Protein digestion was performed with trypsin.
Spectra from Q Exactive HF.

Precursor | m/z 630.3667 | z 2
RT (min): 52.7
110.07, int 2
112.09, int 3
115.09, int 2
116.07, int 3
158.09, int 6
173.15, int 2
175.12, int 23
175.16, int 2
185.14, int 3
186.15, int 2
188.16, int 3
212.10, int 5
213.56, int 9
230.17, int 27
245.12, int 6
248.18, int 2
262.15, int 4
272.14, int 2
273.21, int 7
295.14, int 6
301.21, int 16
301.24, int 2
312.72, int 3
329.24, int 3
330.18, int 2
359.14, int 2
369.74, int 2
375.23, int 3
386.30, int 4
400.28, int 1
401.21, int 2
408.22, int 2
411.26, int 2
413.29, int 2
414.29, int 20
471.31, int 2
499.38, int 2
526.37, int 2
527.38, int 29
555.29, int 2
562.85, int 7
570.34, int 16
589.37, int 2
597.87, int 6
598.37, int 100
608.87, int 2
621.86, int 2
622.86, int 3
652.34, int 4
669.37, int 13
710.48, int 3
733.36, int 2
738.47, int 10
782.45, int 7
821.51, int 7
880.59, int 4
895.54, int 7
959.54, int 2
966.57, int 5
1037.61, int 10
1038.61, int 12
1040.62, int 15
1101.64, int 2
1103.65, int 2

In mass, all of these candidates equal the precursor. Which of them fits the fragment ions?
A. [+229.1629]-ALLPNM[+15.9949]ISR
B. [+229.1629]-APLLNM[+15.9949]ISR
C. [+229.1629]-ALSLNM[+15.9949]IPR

A = [+229.1629]-ALLPNM[+15.9949]ISR.

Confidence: 99%
Assignments: imm. R-NH3 (112.09); y1-NH3 (158.09); y1 (175.12); cleaved tag (230.17); y2-NH3 (245.12); y2 (262.15); a1 (273.21); b1 (301.21); int(PNM[+15.9949]) (359.14); y3 (375.23); a2 (386.30); b2 (414.29); a3 (499.38); b3 (527.38); precursor-CH4SO^2 (598.37); precursor-NH3^2 (621.86); y6-CH4SO (669.37); a5 (710.48); y6 (733.36); b5 (738.47); y7-CH4SO (782.45); b6-CH4SO (821.51); y8-CH4SO (895.54); y8 (959.54)